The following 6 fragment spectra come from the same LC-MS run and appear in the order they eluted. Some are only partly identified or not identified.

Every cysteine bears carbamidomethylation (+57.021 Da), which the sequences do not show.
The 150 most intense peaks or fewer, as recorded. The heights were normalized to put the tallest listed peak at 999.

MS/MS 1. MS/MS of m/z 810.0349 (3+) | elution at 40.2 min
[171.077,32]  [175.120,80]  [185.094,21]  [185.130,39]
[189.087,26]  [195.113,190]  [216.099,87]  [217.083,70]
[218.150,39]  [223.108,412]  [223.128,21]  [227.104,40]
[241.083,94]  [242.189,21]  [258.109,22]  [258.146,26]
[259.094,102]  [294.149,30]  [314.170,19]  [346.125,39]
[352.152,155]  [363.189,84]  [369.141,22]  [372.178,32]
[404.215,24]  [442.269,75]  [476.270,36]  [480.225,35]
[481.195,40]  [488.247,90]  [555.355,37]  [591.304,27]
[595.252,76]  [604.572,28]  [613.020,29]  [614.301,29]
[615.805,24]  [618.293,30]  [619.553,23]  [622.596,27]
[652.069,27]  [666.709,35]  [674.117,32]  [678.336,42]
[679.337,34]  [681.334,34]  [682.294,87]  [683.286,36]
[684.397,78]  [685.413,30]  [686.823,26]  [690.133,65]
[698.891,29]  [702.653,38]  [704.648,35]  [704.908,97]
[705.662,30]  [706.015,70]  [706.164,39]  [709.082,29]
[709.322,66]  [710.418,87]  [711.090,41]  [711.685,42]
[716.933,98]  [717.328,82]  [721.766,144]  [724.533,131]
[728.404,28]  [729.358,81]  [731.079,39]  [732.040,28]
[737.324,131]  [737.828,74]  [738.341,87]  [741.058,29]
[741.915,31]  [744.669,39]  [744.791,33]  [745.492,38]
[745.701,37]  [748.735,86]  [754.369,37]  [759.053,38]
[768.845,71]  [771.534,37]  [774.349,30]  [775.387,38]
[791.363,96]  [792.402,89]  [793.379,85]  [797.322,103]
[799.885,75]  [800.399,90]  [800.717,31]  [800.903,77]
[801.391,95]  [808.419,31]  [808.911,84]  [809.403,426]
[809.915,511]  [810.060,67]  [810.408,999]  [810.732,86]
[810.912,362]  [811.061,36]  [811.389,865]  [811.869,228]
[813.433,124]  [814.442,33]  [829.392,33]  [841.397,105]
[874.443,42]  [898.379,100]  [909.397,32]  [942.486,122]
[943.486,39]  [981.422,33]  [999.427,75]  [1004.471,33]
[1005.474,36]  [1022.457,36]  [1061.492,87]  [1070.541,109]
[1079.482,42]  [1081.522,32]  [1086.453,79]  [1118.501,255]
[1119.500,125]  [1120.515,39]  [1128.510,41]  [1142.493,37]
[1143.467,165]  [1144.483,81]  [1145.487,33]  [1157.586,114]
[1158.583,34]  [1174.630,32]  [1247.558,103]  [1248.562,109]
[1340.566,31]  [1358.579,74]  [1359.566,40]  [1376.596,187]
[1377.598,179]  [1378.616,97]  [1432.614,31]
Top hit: KIAELEEEQSQGSTTN(deam)SDWM(ox)K
Confidence in the match: near certain
Competing matches: nothing close
Ions assigned: b2 242.189; y2 294.149; b4 442.269; y3 480.225; b5 555.355; y4 595.252; y5-CH4SO 618.293; y5 682.294; b6 684.397; y6 797.322; b7 813.433; b7 isotope 814.442; y7 898.379; b8 942.486; b8 isotope 943.486; y8-H2O 981.422; y8 999.427; y9-CH4SO 1022.457; b9 1070.541; y9 1086.453; y10 1143.467; b10 1157.586; b10 isotope 1158.583; y12-H2O 1340.566; y12 1358.579

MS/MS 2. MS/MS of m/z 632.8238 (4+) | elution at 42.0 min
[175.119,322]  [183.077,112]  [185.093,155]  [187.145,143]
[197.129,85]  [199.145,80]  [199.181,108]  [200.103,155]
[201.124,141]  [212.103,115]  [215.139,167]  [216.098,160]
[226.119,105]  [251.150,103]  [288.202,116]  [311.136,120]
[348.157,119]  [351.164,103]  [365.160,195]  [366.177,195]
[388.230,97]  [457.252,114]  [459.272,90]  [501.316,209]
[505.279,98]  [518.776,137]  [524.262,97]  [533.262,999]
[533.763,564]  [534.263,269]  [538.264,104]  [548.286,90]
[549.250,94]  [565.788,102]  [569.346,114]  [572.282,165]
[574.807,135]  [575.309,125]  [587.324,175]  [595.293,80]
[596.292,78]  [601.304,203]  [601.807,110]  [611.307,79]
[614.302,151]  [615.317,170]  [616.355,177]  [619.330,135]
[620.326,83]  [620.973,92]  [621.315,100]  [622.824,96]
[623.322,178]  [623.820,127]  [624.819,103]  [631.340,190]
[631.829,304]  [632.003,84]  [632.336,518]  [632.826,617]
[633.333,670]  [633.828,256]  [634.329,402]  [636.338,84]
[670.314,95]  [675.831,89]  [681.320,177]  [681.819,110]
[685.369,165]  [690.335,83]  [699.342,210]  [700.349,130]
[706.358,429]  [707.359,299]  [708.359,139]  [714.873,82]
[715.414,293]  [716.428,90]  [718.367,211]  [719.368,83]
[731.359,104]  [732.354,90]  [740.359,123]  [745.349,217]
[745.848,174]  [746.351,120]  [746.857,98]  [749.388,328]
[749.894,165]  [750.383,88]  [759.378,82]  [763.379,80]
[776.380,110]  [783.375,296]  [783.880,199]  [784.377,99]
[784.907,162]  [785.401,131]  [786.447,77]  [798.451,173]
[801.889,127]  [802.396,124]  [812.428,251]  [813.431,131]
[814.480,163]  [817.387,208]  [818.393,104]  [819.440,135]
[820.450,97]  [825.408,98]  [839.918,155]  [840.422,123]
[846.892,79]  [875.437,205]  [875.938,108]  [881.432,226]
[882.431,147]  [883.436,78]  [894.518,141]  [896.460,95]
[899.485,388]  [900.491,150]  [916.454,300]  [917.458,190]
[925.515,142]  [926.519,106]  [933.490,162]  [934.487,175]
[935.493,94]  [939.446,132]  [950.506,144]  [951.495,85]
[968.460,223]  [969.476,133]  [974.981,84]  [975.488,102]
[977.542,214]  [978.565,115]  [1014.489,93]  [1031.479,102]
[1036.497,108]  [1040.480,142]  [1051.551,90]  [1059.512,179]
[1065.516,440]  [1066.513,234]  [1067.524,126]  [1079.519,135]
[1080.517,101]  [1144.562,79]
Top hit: KMNASERELAACQLLISQHEAK isolated at M+1
Confidence in the match: very likely
Competing matches: nothing close
Ions assigned: y2-NH3 201.124; b10++ 565.788; b11++ 601.304; b11++ isotope 601.807; b12++ 681.320; b12++ isotope 681.819; y6 699.342; y6 isotope 700.349; b13++ 745.349; b13++ isotope 745.848; b13++ 2nd isotope 746.351; b13++ 3rd isotope 746.857; b14++ 801.889; b14++ isotope 802.396; y7 812.428; y7 isotope 813.431; y8 925.515; y8 isotope 926.519

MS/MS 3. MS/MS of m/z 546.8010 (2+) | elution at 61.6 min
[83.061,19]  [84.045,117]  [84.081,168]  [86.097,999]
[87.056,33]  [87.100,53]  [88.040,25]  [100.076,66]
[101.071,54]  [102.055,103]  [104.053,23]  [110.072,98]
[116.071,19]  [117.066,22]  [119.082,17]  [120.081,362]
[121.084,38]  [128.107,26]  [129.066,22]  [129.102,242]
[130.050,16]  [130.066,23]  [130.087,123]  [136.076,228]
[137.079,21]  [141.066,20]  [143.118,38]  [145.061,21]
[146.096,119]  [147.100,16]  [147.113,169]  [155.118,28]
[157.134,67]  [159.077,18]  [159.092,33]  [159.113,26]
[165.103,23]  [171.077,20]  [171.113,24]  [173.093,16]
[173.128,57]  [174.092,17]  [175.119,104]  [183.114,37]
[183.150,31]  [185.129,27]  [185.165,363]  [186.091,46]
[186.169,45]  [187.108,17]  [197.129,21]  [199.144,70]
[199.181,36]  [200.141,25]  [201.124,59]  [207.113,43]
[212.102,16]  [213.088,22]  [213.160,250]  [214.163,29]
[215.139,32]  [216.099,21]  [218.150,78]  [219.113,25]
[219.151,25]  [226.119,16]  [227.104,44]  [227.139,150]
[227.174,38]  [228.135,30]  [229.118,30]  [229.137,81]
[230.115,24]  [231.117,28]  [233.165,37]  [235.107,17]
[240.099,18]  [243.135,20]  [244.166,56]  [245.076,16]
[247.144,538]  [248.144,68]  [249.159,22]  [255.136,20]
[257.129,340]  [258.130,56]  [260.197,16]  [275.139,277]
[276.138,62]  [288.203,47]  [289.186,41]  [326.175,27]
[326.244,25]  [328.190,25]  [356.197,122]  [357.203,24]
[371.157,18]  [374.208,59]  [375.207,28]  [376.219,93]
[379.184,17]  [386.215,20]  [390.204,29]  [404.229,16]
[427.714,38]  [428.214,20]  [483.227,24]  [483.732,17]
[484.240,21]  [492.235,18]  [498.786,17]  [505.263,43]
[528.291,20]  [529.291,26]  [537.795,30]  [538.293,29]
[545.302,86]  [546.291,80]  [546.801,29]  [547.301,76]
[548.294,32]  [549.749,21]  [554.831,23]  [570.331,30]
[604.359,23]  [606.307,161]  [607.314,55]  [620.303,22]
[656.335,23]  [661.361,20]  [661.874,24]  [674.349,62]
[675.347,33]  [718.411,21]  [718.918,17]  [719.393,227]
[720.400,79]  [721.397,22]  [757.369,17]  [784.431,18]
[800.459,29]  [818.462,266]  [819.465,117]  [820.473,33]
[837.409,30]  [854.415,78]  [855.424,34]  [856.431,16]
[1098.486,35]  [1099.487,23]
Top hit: (+26)-FTVLTESAAK
Confidence in the match: likely
Competing matches: nothing close
Ions assigned: imm E-H2O 84.045; imm K-NH3 84.081; imm L/I 86.097; imm L/I isotope 87.100; imm E 102.055; imm F 120.081; imm F isotope 121.084; y1-H2O 129.102; y1-NH3 130.087; int. SA-H2O 141.066; a1 146.096; a1 isotope 147.100; y1 147.113; int. SA 159.077; b1 174.092; int. VL-CO 185.165; int. VL-CO isotope 186.169; int. LT-H2O 197.129; y2-H2O 200.141; y2-NH3 201.124; int. SAA-H2O 212.102; int. VL 213.160; int. VL isotope 214.163; int. LT 215.139; y2 218.150; y2 isotope 219.151; int. SAA 230.115; a2 247.144; b2-H2O 257.129; b2-H2O isotope 258.130; b2 275.139; y3 289.186; b3-H2O 356.197; b3-H2O isotope 357.203; b3 374.208; b3 isotope 375.207; y4 376.219; y5 505.263; precursor-H2O++ 537.795; precursor-H2O++ isotope 538.293; precursor++ 546.801; b5-H2O 570.331; y6 606.307; y6 isotope 607.314; y7 719.393; y7 isotope 720.400; y7 2nd isotope 721.397; y8-H2O 800.459; y8 818.462; y8 isotope 819.465; y8 2nd isotope 820.473

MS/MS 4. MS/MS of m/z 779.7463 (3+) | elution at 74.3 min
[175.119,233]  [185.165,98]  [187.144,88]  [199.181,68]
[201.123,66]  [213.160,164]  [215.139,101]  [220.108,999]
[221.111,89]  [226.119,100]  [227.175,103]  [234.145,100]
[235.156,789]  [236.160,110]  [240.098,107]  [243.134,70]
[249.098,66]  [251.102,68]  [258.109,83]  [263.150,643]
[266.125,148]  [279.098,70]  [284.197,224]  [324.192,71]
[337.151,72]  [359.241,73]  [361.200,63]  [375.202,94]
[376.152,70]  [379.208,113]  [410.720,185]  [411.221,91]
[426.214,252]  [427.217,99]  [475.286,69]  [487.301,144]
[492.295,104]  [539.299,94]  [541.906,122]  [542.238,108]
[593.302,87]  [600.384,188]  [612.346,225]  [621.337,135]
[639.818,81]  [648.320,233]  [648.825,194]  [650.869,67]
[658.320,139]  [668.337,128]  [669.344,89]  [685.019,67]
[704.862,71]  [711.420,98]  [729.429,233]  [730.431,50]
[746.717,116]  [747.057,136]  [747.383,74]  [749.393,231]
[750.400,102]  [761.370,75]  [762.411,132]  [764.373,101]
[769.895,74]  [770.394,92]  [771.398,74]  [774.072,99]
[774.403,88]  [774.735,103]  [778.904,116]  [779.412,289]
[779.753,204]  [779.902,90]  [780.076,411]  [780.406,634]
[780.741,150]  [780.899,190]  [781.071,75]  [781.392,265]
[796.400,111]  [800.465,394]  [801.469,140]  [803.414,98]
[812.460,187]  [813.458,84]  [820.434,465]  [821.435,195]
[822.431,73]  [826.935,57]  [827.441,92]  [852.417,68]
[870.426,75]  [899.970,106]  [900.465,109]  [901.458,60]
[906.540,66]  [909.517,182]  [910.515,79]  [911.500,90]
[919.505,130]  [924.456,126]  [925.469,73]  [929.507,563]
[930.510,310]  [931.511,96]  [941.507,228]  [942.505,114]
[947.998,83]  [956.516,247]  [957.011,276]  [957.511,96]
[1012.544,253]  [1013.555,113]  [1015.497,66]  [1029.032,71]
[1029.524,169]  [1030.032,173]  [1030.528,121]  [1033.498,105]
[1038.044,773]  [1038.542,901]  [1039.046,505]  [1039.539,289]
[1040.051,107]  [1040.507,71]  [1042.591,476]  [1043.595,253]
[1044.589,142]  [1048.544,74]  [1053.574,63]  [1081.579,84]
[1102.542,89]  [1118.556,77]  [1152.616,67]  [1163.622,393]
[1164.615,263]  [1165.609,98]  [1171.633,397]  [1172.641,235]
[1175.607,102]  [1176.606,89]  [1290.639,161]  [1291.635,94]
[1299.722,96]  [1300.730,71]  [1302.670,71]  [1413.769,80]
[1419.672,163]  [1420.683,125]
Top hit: (+26)-VHYLEQQNKEIEAEIQALR
Confidence in the match: very likely
Competing matches: nothing close
Ions assigned: y1 175.119; int. LE-CO 215.139; a2 235.156; a2 isotope 236.160; int. EQ-H2O 240.098; int. LE 243.134; int. EQ 258.109; b2 263.150; y3 359.241; b3 426.214; b3 isotope 427.217; y4 487.301; b4 539.299; y5 600.384; b10++ 648.320; b10++ isotope 648.825; b5 668.337; b5 isotope 669.344; b11++ 704.862; y6-H2O 711.420; y6 729.429; y6 isotope 730.431; y13-H2O++ 762.411; precursor-NH3+++ 774.072; precursor-NH3+++ isotope 774.403; precursor-NH3+++ 2nd isotope 774.735; b6 796.400; y7 800.465; y7 isotope 801.469; y14-NH3++ 826.935; y14-NH3++ isotope 827.441; y15++ 899.970; y15++ isotope 900.465; y8-H2O 911.500; b7 924.456; y8 929.507; y8 isotope 930.510; y8 2nd isotope 931.511; y16-NH3++ 947.998; y16++ 956.516; y16++ isotope 957.011; y16++ 2nd isotope 957.511; y17-H2O++ 1029.032; y17-NH3++ 1029.524; y17-NH3++ isotope 1030.032; y17-NH3++ 2nd isotope 1030.528; y17++ 1038.044; y17++ isotope 1038.542; y17++ 2nd isotope 1039.046; y17++ 3rd isotope 1039.539; y9 1042.591; y9 isotope 1043.595; y9 2nd isotope 1044.589; y10 1171.633; y10 isotope 1172.641; y11 1299.722; y11 isotope 1300.730; y12 1413.769

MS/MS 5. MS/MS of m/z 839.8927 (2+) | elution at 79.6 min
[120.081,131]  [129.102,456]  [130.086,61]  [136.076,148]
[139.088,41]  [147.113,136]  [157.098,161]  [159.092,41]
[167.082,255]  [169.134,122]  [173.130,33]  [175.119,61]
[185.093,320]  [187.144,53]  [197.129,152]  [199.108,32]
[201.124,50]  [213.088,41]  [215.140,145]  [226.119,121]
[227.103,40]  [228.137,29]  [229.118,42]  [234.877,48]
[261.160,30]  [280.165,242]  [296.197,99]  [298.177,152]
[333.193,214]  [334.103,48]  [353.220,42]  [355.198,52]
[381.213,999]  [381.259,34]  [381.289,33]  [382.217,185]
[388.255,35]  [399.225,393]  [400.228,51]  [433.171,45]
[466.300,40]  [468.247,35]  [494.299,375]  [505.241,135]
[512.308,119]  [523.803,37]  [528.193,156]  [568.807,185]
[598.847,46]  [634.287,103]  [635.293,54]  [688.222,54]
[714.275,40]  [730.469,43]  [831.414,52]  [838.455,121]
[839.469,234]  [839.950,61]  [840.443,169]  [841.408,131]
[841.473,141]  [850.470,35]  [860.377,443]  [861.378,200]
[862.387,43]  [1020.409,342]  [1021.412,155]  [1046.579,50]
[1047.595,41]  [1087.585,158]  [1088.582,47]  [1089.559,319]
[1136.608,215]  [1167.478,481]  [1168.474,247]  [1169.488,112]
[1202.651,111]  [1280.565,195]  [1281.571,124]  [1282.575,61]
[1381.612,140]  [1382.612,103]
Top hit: (+26)-ASLTLFCPEEGDWK
Confidence in the match: very likely
Competing matches: nothing close
Ions assigned: imm F 120.081; y1-H2O 129.102; y1-NH3 130.086; y1 147.113; a2 157.098; imm W 159.092; b2-H2O 167.082; int. SL-CO 173.130; b2 185.093; int. LT-CO 187.144; int. LT-H2O 197.129; int. PE-CO 199.108; int. SL 201.124; int. LT 215.140; int. PE 227.103; int. LF 261.160; b3-H2O 280.165; b3 298.177; y2 333.193; b4-H2O 381.213; b4-H2O isotope 382.217; b4 399.225; b4 isotope 400.228; b5-H2O 494.299; y4 505.241; b5 512.308; int. PEEGD 528.193; y5 634.287; y5 isotope 635.293; int. PEEGDW 714.275; y7 860.377; y7 isotope 861.378; y7 2nd isotope 862.387; y8 1020.409; y8 isotope 1021.412; y9 1167.478; y9 isotope 1168.474; y9 2nd isotope 1169.488; y10 1280.565; y10 isotope 1281.571; y10 2nd isotope 1282.575; y11 1381.612; y11 isotope 1382.612

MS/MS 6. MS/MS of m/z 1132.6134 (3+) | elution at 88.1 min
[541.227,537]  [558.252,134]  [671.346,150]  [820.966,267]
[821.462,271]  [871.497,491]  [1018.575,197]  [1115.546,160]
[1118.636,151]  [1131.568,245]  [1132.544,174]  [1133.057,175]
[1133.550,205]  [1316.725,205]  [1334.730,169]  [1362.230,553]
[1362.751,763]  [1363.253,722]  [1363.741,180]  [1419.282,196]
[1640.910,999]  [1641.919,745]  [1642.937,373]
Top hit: QDSNLIGPEGGVLSSTVVPQVQAVFPEGALTKR isolated at M+2
Confidence in the match: toss-up
Competing matches: nothing close
Ions assigned: b5-NH3 541.227; b5 558.252; b6 671.346; y15++ 820.966; y15++ isotope 821.462; y8 871.497; y9 1018.575; y12 1316.725; y27++ 1362.230; y15 1640.910; y15 isotope 1641.919

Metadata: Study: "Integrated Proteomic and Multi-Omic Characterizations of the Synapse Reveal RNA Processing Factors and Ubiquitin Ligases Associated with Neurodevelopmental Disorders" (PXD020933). Species in the dataset: Homo sapiens and Mus musculus. Sample conditions: strain: hiPSC-derived induced neurons; material: induced neurons; time: 3 weeks; extract: postsynaptic density fraction. Peptides were generated by digestion with trypsin. Acquired on Q Exactive with HCD.